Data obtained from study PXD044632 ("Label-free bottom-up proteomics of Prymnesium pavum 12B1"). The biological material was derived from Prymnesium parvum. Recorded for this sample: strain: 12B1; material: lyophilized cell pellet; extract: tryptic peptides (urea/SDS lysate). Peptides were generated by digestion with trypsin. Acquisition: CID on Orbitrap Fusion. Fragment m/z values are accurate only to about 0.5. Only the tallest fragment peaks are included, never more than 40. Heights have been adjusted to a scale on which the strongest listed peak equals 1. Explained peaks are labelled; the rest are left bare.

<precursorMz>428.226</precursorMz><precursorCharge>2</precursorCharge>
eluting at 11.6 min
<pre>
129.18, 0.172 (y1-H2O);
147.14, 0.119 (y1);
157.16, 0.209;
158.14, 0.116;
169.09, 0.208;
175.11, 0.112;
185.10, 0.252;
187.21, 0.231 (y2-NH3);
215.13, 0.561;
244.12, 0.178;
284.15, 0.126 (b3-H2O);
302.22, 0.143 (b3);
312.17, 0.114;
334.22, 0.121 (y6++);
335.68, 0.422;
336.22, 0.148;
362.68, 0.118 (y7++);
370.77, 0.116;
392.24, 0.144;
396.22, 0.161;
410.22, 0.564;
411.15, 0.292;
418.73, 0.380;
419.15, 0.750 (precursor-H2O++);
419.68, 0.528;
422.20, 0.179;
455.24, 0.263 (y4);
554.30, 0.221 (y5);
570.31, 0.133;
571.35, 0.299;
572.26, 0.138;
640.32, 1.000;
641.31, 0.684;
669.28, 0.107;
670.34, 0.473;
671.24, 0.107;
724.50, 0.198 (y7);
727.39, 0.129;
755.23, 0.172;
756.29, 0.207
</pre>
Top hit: MGLVHNGK, probability 0.99
Modified residues: none; Molecular formula: C36H62N12O10S; Protein's organism: Prymnesium parvum